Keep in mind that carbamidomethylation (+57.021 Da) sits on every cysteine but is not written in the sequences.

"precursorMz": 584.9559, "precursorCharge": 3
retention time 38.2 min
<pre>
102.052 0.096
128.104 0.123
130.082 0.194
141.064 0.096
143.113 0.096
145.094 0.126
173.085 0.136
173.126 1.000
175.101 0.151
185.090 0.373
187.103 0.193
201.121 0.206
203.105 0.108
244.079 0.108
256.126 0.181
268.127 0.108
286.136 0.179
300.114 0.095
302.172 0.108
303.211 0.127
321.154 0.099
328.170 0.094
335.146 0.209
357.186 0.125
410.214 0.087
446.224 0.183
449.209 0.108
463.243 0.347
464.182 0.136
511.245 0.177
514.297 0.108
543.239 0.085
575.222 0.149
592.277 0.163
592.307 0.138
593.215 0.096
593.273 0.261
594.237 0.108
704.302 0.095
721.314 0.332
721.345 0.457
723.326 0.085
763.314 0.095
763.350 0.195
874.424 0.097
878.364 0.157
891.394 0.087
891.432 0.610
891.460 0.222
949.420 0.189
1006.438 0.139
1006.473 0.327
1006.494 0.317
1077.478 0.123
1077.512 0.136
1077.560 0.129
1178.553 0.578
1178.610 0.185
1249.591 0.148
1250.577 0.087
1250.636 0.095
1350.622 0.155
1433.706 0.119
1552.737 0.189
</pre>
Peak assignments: 173.126 = a2, 201.121 = b2, 302.172 = b3, 303.211 = y2, 446.224 = y7^2, 463.243 = y3, 592.277 = y4, 704.302 = y5-NH3, 874.424 = y7-NH3, 891.432 = y7, 1006.473 = y8, 1077.512 = y9, 1178.553 = y10, 1249.591 = y11, 1350.622 = y12, 1552.737 = y14
Top candidate: SLTTTATADGIEECRK, near certain
Mods: only the fixed ones | Elemental formula: C70H121N21O29S | Precursor error: +5.6 ppm | Share of listed intensity explained: 38% | Bonds covered: 11 of 15 | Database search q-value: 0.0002 | Protein: Peroxisomal acyl-coenzyme A oxidase 1 (ACX1, O65202) | Residues: 382-397 | Species: Arabidopsis thaliana | Observed mass: 1751.846 Da | Order not shown by the fragments: S1-L2, G10-E12, R15-K16

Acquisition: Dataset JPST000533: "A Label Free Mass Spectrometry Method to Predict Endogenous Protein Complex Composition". Taxon: Arabidopsis thaliana. For digestion, trypsin was used.